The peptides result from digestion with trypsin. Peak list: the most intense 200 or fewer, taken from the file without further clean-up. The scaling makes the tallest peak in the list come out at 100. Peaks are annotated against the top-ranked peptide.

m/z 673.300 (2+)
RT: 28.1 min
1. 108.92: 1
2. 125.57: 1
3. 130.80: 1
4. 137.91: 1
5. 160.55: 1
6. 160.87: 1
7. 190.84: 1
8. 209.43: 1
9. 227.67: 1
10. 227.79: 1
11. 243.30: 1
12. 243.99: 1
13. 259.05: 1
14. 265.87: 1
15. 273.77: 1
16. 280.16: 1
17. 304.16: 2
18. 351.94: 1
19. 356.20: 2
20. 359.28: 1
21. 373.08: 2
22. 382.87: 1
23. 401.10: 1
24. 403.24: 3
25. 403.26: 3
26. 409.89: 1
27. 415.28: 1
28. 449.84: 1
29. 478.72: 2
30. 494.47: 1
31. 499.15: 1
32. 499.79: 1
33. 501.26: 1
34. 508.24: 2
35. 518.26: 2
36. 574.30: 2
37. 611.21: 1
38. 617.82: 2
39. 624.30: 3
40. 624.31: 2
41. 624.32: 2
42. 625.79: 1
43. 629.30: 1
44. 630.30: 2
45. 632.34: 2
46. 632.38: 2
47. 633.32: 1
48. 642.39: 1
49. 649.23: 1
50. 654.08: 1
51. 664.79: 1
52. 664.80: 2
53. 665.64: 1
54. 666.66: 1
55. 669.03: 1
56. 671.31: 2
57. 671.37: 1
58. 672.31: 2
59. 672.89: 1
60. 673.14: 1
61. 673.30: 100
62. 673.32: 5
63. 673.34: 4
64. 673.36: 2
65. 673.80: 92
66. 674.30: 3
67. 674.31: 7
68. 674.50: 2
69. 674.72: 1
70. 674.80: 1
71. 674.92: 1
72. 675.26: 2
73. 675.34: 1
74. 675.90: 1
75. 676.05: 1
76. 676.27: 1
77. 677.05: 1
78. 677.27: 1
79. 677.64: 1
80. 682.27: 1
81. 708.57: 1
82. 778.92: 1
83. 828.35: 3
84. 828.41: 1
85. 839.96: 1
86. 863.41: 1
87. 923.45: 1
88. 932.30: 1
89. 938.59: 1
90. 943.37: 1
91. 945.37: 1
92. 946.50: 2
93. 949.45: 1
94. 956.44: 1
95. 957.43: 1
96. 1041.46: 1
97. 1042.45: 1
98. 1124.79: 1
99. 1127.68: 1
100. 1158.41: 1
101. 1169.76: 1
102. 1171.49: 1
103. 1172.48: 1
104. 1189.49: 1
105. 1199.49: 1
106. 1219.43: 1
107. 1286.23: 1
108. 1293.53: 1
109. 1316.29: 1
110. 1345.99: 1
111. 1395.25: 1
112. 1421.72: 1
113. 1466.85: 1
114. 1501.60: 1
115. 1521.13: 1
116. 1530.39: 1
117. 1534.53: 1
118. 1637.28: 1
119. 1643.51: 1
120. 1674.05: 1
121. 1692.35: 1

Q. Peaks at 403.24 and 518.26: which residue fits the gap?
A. Spacing 115.02 -> aspartate (D), residue mass 115.03.

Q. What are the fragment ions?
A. 304.16 is y(2) +ER, 403.24 is y(3) +V, 518.26 is y(4) +D, 1189.49 is y(8), 828.35 is b(5), 943.37 is b(6) +D, 1042.45 is b(7) +V, 1171.49 is b(8) +E, 629.30 is y(5)-H2O, 1172.48 is y(8)-NH3, 682.27 is b(4)-NH3, 624.31 is precursor-H3PO4++, 664.79 is precursor-NH3++, 673.30 is precursor++

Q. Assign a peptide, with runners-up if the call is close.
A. {"RWIY[Phospho]EDVER": "95%"}

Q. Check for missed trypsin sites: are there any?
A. Cleavage did not occur after R1; the total is 1.